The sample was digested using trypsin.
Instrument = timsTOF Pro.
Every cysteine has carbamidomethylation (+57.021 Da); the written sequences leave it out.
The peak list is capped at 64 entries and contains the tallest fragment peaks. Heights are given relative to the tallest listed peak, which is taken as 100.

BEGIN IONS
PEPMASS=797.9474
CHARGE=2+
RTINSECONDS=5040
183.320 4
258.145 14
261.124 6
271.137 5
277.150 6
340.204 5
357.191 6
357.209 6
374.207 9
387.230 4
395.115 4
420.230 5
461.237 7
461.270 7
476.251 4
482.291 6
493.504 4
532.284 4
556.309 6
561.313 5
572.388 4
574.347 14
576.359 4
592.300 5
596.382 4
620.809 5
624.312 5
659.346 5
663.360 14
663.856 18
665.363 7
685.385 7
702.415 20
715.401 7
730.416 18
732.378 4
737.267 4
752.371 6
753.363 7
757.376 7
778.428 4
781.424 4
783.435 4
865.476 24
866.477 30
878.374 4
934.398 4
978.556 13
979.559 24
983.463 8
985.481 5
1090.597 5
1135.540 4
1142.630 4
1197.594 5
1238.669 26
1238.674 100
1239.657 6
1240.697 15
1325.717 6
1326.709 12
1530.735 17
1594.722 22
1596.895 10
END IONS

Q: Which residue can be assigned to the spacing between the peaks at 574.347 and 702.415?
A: That is a gap of 128.068, so it matches glutamine (Q) (residue mass 128.059).

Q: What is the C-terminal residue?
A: K, that is, lysine.

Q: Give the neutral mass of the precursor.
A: The neutral mass is 1593.880 Da, from (m/z − 1.00728) × 2.

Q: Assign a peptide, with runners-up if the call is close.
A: VAVSPYLYQLSNLK
Confidence in the match: confident

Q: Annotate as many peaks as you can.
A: 258.145 is int. AVS, 357.209 is b4, 374.207 is int. PYL, 461.237 is int. SPYL, 461.270 is y4, 574.347 is y5, 663.360 is y11++, 663.856 is y11++ M+1, 685.385 is y6-NH3, 702.415 is y6, 730.416 is b7, 865.476 is y7, 978.556 is y8, 1238.674 is y10, 1325.717 is y11

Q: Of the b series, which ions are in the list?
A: b4 and b7.

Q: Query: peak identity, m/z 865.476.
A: The peak at m/z 865.476 is assigned to y7, which represents the last 7 residues (YQLSNLK), charge 1+.